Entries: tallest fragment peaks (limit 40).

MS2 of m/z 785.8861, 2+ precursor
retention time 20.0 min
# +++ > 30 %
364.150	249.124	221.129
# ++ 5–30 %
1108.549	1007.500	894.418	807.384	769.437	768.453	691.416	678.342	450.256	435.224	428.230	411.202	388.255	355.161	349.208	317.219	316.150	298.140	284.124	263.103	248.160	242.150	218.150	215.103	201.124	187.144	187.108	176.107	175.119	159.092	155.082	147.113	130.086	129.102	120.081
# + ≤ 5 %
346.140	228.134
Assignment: TFDVTLSENNTTTK - 99%
Elemental formula: C66H107N17O27
Precursor error: +3.4 ppm
Matched intensity: 71%
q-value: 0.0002
Observed mass: 1569.758 Da
Explained peaks: 120.081 = imm(F), 129.102 = y1-H2O, 130.086 = y1-NH3, 147.113 = y1, 187.108 = internal DV-CO, 201.124 = internal VT, 215.103 = internal DV, 221.129 = a2, 248.160 = y2, 249.124 = b2, 263.103 = internal FD, 298.140 = internal DVT-H2O, 316.150 = internal DVT, 346.140 = b3-H2O, 349.208 = y3, 364.150 = b3, 450.256 = y4, 678.342 = y6, 807.384 = y7, 894.418 = y8, 1007.500 = y9, 1108.549 = y10

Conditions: This sample is of Vibrio anguillarum origin. Cultures in LB with 2% salt (LBs20) at 25°C harvested at several OD600 values or grown in M9va with salmon serum; pellet and secretome separated, bead homogenization, TCA precipitation, trypsin digestion, nanoLC-MS/MS on Ultimate 3000 with Q Exactive. Enzymatic digestion was performed using trypsin. How were the spectra acquired? On Q Exactive, using HCD.